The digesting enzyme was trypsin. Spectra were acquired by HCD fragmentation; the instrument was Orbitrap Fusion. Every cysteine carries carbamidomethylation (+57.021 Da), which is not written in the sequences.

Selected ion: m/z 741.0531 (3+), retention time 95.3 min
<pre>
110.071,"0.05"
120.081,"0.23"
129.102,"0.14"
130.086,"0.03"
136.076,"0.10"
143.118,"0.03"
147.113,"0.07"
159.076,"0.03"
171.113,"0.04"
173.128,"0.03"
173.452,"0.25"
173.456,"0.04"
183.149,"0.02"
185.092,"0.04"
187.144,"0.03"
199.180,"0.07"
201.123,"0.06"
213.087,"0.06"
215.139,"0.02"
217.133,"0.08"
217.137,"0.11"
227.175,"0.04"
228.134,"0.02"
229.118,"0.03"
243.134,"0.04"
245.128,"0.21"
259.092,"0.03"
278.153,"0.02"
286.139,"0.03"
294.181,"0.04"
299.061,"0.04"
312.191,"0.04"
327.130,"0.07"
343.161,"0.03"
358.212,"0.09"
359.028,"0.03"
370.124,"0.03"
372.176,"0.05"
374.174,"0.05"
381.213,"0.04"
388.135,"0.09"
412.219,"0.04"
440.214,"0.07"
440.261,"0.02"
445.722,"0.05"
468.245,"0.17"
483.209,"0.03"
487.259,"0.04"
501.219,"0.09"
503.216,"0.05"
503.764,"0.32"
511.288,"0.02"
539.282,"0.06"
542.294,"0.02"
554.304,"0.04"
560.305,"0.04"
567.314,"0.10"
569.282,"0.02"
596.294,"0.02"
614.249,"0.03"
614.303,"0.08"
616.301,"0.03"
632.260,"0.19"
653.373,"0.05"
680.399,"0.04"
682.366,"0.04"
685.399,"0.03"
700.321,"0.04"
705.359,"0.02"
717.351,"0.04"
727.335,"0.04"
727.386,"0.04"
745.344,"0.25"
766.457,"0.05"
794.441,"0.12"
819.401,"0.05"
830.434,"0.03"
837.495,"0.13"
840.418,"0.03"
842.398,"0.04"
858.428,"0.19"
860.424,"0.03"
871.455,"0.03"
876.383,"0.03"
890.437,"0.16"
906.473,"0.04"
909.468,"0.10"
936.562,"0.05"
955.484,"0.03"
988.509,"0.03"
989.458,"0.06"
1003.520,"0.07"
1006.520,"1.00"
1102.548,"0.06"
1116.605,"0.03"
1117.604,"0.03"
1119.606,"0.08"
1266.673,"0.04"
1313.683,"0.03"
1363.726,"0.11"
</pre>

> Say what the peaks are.
147.113 (y_1 +K), 294.181 (y_2 +F), 381.213 (y_3 +S), 468.245 (y_4 +S), 567.314 (y_5 +V), 680.399 (y_6 +L), 794.441 (y_7 +N), 909.468 (y_8 +D), 1006.520 (y_9 +P), 503.764 (y_9^2+), 1119.606 (y_10 +L), 560.305 (y_10^2+), 1266.673 (y_11 +F), 1363.726 (y_12 +P), 682.366 (y_12^2+), 374.174 (b_3 +MIE), 503.216 (b_4 +E), 632.260 (b_5 +E), 745.344 (b_6 +I), 858.428 (b_7 +L), 955.484 (b_8 +P), 1102.548 (b_9 +F), 129.102 (y_1-H2O), 130.086 (y_1-NH3), 988.509 (y_9-H2O), 614.249 (b_5-H2O), 727.335 (b_6-H2O), 840.418 (b_7-H2O), 217.137 (a_2), 717.351 (a_6), 830.434 (a_7), 185.092 (internal-PD-CO), 199.180 (internal-IL-CO), 213.087 (internal-PD), 215.139 (internal-IE-CO), 217.133 (internal-PF-CO), 227.175 (internal-IL), 228.134 (internal-NL), 243.134 (internal-IE), 245.128 (internal-PF), 259.092 (internal-EE), 327.130 (internal-PDN), 343.161 (internal-DNL), 358.212 (internal-LPF), 370.124 (internal-EEE-H2O), 372.176 (internal-IEE), 388.135 (internal-EEE), 440.214 (internal-LPDN), 501.219 (internal-IEEE), 539.282 (internal-PDNLV), 120.081 (F immonium)

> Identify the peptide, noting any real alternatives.
MIEEEILPFLPDNLVSSFK, probability 0.99

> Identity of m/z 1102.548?
m/z: 1102.548 | Ion: b_9 | Description: the first 9 residues (MIEEEILPF), charge 1+